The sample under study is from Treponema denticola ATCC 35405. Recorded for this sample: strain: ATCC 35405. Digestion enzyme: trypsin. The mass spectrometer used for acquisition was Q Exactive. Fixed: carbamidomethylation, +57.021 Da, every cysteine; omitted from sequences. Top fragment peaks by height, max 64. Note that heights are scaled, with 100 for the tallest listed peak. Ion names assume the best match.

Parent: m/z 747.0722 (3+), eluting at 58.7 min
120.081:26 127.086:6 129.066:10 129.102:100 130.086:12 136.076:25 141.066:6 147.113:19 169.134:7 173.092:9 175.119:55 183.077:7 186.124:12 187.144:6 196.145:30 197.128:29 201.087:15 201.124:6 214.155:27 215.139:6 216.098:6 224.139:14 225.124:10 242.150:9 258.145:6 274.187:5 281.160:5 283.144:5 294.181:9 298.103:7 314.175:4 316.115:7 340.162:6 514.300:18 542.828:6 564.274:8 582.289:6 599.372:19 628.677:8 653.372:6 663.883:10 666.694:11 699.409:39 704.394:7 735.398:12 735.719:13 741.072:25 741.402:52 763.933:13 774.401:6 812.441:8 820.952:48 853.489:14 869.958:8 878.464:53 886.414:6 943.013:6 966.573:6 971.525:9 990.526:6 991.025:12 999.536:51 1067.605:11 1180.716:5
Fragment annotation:
175.119 → y(1)
514.300 → y(4)
542.828 → y(9)++
599.372 → y(10)++
699.409 → y(12)++
763.933 → y(13)++
820.952 → y(14)++
878.464 → y(15)++
999.536 → y(18)++
666.694 → y(18)+++
242.150 → b(2)
653.372 → y(5)-NH3
853.489 → y(7)-NH3
966.573 → y(8)-NH3
1180.716 → y(10)-NH3
812.441 → y(14)-NH3++
869.958 → y(15)-NH3++
990.526 → y(18)-H2O++
991.025 → y(18)-NH3++
224.139 → b(2)-H2O
225.124 → b(2)-NH3
281.160 → b(3)-H2O
582.289 → b(6)-NH3
214.155 → a(2)
741.072 → p-H2O+++
741.402 → p-NH3+++
173.092 → internal EA-CO
183.077 → internal EA-H2O
186.124 → internal GK
187.144 → internal LT-CO
197.128 → internal LT-H2O
201.087 → internal EA
201.124 → internal TV
215.139 → internal LT
Potential peptides: {"QLGGKDNEAELTLTVRPLER": 0.99}
Modifications: none
Share of listed intensity explained: 61%
Cleavages seen: 9 of 19
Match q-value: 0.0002
Organism: Treponema denticola
Order not fixed by the main ion series: Q1-L2, G3-K5, A9-E10, T12-R16, P17-E19